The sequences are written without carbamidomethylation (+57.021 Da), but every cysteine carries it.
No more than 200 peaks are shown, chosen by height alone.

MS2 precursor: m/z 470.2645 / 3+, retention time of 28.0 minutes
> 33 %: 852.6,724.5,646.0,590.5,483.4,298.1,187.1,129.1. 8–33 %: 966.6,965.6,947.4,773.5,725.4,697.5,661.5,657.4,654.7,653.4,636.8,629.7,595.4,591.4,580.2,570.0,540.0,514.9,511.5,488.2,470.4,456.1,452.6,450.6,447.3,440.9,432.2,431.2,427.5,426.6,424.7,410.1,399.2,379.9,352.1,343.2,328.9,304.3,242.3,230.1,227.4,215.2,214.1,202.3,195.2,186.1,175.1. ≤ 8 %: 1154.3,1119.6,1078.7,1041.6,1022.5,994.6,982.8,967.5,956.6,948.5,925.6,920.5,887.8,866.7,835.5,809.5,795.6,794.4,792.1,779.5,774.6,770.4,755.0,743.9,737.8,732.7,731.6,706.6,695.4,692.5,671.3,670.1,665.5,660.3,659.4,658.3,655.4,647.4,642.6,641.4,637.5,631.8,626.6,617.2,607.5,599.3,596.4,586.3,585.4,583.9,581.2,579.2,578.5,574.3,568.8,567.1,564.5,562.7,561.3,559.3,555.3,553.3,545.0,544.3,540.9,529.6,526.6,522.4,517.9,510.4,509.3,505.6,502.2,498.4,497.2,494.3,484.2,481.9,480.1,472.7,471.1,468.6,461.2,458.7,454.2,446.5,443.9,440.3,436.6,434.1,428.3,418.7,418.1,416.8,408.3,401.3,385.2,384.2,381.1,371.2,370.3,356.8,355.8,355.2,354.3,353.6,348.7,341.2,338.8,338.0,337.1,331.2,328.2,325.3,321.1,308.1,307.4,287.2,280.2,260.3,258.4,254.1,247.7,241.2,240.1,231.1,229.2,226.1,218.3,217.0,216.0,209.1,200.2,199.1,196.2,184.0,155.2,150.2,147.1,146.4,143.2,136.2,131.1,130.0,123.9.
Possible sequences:
1. TQTLLKEYKER: 0.99
PTMs: none
Theoretical neutral mass: 1407.7722 Da
Precursor mass error: -0.4 ppm
Explained intensity: 27%
Backbone bonds with an ion: 10 of 10
Protein's organism: Homo sapiens
Precursor neutral mass: 1407.772 Da
Peak identities:
- y1, 175.1
- a2, 202.3
- b2, 230.1
- y2, 304.3
- b3, 331.2
- b6++, 343.2
- y3, 432.2
- y7++, 483.4
- y8++, 540.0
- y9++, 590.5
- y4, 595.4
- y4 isotope, 596.4
- y10++, 654.7
- y5, 724.5
- y5 isotope, 725.4
- y6, 852.6
- y7, 965.6
- y8, 1078.7

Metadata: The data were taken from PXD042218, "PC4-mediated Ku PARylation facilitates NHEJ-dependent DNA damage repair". Sample: Homo sapiens. Experimental condition: strain: Huh7; material: cell lysate; treatment: immunoprecipitation with anti-PC4 antibody; extract: anti-PC4 immunoprecipitate. The digest was prepared with trypsin. Note that the data were acquired on Orbitrap Fusion with HCD fragmentation. Fragment masses are of low resolution, good to about 0.5 m/z.